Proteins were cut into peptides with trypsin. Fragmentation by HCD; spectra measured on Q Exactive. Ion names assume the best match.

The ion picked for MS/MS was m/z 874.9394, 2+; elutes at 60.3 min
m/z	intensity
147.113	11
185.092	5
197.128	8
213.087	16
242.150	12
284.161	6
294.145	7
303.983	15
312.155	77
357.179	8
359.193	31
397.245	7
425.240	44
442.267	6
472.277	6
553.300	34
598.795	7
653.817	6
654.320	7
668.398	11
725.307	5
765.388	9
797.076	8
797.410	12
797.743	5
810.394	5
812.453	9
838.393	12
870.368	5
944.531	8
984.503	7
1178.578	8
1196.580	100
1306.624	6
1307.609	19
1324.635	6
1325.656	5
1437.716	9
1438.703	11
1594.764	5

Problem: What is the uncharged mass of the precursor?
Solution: The value is 1747.864 Da, the product of (m/z − 1.00728) and 2.

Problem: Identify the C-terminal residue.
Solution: Lysine, symbol K.

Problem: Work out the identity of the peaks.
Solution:
147.113,y1
359.193,y3
472.277,y4
668.398,y6
812.453,y8
984.503,y10
1196.580,y12
598.795,y12²⁺
1324.635,y13
1437.716,y14
213.087,b2
312.155,b3
425.240,b4
553.300,b5
1178.578,y12-H2O
1306.624,y13-H2O
1307.609,y13-NH3
653.817,y13-H2O²⁺
294.145,b3-H2O
185.092,a2
284.161,a3
397.245,a4
197.128,internal PV
242.150,internal LQ
654.320,y13-H2O²⁺ iso1

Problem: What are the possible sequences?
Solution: DPVLQPDGDGSPVLPDK - secure